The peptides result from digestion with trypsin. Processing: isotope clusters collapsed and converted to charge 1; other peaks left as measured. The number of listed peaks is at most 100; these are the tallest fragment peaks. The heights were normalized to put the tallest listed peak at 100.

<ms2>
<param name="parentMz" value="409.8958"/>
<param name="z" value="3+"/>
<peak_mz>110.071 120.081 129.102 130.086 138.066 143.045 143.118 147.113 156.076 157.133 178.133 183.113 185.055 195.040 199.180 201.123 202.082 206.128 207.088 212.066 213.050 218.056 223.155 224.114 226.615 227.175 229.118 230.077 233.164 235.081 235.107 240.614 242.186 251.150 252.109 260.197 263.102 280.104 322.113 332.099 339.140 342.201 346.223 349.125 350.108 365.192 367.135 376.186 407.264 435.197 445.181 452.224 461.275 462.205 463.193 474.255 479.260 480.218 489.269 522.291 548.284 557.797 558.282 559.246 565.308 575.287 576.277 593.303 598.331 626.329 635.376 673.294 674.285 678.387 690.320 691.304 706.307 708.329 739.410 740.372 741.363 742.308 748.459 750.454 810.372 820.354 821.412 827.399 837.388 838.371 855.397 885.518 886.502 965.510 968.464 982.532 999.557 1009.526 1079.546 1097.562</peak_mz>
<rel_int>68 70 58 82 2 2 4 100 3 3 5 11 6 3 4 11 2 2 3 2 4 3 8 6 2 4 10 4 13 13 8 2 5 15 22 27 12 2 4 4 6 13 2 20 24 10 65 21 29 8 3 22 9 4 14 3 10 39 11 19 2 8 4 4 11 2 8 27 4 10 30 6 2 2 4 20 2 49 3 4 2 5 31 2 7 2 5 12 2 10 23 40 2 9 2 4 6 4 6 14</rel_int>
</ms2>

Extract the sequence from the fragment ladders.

The precursor appears at m/z 409.8958 with charge 3+; its neutral mass is 1226.666 Da.

With water plus a proton (19.018) as the starting point, the y ladder from the C-terminus reads:
y1 147.113: +128.095 = K
y2 260.197: +113.084 = L/I
y3 407.264: +147.067 = F
y4 522.291: +115.027 = D
y5 635.376: +113.085 = L/I
y6 748.459: +113.083 = L/I
y7 885.518: +137.059 = H
y8 999.557: +114.039 = N
Subtract the last y ion from the whole peptide (MH+): 228.12 = tentatively D + L/I, or E + V, order unknown

b ladder, starting at 1.007 for a proton, read from the N-terminus:
b2 229.118: +228.111 = tentatively D + L/I, or E + V, or M + P, order unknown
b4 480.218: +251.100 = tentatively H + N, order unknown
b5 593.303: +113.085 = L/I
b7 821.412: +228.109 = tentatively D + L/I, or E + V, or M + P, order unknown
Remaining mass between the last b ion and MH+ - H2O: 388.25 = an unresolved gap

These singly charged ions give only part of the sequence: [228.111 Da]NHLLDFLK. L is written for L/I.

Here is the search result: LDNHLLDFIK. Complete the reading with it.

228.111: LD, 228.111 by calculation
Its calculated mass is 1226.666 Da, and the precursor gives 1226.666.

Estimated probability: 99%
Fragment assignments: 147.113 is y1, 130.086 is y1-NH3, 120.081 is F immonium, 110.071 is H immonium, 367.135 is int(DNH), 129.102 is y1-H2O, 885.518 is y7, 480.218 is b4, 748.459 is y6, 635.376 is y5, 407.264 is y3, 260.197 is y2, 593.303 is b5, 452.224 is a4, 252.109 is int(NH), 376.186 is int(LDF), 522.291 is y4, 251.150 is int(HL), 463.193 is b4-NH3, 1097.562 is y9-NH3, 342.201 is int(LLD), 263.102 is int(DF), 201.123 is a2, 565.308 is a5, 489.269 is int(LLDF), 479.260 is int(HLLD), 229.118 is b2, 365.192 is int(NHL), 576.277 is b5-NH3, 235.107 is int(DF-CO), 557.797 is y9++, 223.155 is int(HL-CO), 999.557 is y8, 224.114 is int(NH-CO), 821.412 is b7, 242.186 is y2-H2O, 199.180 is int(LL-CO), 227.175 is int(LL), 230.077 is int(DN), 982.532 is y8-NH3, 462.205 is b4-H2O, 240.614 is b4++, 575.287 is b5-H2O, 202.082 is int(DN-CO)